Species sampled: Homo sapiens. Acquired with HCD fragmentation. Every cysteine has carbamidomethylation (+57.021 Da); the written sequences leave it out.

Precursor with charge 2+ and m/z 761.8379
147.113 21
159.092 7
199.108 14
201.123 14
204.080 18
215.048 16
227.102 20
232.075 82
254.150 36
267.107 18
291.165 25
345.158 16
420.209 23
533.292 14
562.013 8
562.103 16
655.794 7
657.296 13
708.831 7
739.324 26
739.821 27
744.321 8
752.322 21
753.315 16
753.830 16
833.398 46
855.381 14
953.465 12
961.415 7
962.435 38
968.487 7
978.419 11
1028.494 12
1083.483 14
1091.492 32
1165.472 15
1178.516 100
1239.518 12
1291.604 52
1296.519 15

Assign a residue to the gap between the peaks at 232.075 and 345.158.
The gap equals 113.083 and corresponds to leucine or isoleucine (L/I), which has a residue mass of 113.084.

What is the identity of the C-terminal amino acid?
Lysine, symbol K.

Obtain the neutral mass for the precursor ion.
1521.661 Da, where the mass equals 2 times (m/z − 1.00728).

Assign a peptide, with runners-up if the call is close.
ACLSEEGNEIESGK [99%]

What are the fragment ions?
y(1) +K: 147.113
y(3) +SG: 291.165
y(4) +E: 420.209
y(5) +I: 533.292
y(8) +GNE: 833.398
y(9) +E: 962.435
y(10) +E: 1091.492
y(11) +S: 1178.516
y(12) +L: 1291.604
b(2) +AC: 232.075
b(3) +L: 345.158
a(2): 204.080
int LS: 201.123

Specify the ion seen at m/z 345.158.
Peak at m/z 345.158, assigned b(3): the first 3 residues (ACL), charge 1+.

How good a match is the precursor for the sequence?
The error is -0.3 ppm, given a calculated m/z of 761.8381.

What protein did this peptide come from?
Exosome complex exonuclease RRP44 (DIS3, Q9Y2L1), residues 212 to 225.

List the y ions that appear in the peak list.
y1, y3, y4, y5, y8, y9, y10, y11 and y12.